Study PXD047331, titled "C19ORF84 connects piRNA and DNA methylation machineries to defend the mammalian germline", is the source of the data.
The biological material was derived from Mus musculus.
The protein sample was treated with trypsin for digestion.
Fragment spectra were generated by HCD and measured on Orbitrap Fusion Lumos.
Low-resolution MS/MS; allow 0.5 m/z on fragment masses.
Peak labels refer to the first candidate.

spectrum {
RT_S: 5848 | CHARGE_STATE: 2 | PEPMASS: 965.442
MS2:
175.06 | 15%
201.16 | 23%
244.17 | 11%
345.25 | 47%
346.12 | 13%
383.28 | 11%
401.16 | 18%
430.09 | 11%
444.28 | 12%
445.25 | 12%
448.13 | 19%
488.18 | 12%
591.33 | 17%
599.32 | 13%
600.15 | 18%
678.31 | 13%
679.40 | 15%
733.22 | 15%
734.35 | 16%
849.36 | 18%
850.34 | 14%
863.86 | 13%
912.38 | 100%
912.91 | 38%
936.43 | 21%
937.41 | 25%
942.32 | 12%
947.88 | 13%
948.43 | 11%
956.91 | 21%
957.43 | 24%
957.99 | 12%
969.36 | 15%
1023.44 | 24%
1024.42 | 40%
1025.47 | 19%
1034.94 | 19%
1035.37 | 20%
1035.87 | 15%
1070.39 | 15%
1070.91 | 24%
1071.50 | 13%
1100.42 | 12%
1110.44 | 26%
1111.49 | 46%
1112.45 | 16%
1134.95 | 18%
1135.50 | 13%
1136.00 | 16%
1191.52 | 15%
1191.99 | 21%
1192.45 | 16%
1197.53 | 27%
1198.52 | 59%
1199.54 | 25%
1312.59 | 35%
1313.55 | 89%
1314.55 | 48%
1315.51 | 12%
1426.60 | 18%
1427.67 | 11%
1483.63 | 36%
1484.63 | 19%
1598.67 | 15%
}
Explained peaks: y1 at 175.06; y3 at 345.25; b5-H2O at 430.09; y4 at 444.28; b5 at 448.13; y5 at 591.33; y12^2+ at 599.32; b7-H2O at 600.15; y6 at 678.31; b8 at 733.22; y8 at 849.36; y9 at 936.43; y10 at 1023.44; y11 at 1110.44; y12 at 1197.53; y13 at 1312.59
Best match: TGSSDGLDSSSSGNSFVGLR [0.99]
PTMs: none
Calculated monoisotopic mass: 1928.8712 Da
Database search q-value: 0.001
Precursor neutral mass: 1928.869 Da
Peptide ends: one end was not made by the enzyme